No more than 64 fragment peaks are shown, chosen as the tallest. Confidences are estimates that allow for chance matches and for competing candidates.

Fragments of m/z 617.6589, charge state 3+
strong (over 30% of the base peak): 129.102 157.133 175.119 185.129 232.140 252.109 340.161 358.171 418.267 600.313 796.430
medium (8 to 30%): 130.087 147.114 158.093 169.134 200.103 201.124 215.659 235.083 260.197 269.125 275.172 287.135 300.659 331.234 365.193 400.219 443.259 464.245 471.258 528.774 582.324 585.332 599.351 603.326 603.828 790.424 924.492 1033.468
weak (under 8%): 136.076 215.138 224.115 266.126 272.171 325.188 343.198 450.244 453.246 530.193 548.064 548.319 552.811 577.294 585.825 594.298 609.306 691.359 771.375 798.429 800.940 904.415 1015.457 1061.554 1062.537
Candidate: NHLTQPVHQPVPVGDGR
Estimated probability: 0.99
Modified residues: none
Monoisotopic mass: 1849.9547 Da
Precursor mass error: +0.1 ppm
Bonds covered: 10 of 16
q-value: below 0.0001
Taxon: Frankia alni
Observed mass: 1849.955 Da
Order not fixed by the main ion series: N1-H2, T4-Q5, P10-V11, P12-D15
Annotation: y1 +R = 175.119, y2 +G = 232.140, y6 = 600.313, y6^2 = 300.659, y8 +PV = 796.430, y9 +Q = 924.492, y10 +H = 1061.554, b2 +NH = 252.109, b3 +L = 365.193, b5 +TQ = 594.298, b6 +P = 691.359, b7 +V = 790.424, b8^2 +H = 464.245, y1-NH3 = 158.093, b2-NH3 = 235.083, a2 = 224.115, int(QPV) = 325.188, int(LTQ) = 343.198

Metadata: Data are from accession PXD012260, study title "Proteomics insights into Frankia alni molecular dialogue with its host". The biological material was derived from Frankia alni ACN14a. Sample conditions: strain: ACN14a. Proteins were cut into peptides with trypsin. Analysis was carried out on Q Exactive.